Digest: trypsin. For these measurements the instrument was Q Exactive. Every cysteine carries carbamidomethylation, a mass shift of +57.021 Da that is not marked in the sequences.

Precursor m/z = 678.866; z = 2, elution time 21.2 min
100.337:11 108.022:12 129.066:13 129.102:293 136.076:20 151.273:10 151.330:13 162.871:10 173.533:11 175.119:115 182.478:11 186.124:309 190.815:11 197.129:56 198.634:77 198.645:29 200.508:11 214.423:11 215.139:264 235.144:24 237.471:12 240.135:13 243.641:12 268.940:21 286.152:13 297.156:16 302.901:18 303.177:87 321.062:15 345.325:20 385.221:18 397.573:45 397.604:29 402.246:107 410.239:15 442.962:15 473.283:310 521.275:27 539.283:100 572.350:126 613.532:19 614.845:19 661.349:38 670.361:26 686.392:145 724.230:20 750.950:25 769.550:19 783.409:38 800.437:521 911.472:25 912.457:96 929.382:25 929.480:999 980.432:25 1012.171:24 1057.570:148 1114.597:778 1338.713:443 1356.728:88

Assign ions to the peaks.
175.119,y1
303.177,y2
402.246,y3
473.283,y4
572.350,y5
686.392,y6
800.437,y7
929.480,y8
1057.570,y9
1114.597,y10
286.152,y2-NH3
385.221,y3-NH3
783.409,y7-NH3
911.472,y8-H2O
912.457,y8-NH3
410.239,b4-H2O
539.283,b5-H2O
215.139,a2
1356.728,precursor
186.124,int(GK)

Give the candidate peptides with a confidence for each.
EIGKENNVAVQR 99%

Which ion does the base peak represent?
The identity of the m/z 929.480 peak is y8: the last 8 residues (ENNVAVQR), charge 1+.

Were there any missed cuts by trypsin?
The sequence shows 1: after K4.

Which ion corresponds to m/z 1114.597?
The identity of the m/z 1114.597 peak is y10: the last 10 residues (GKENNVAVQR), charge 1+.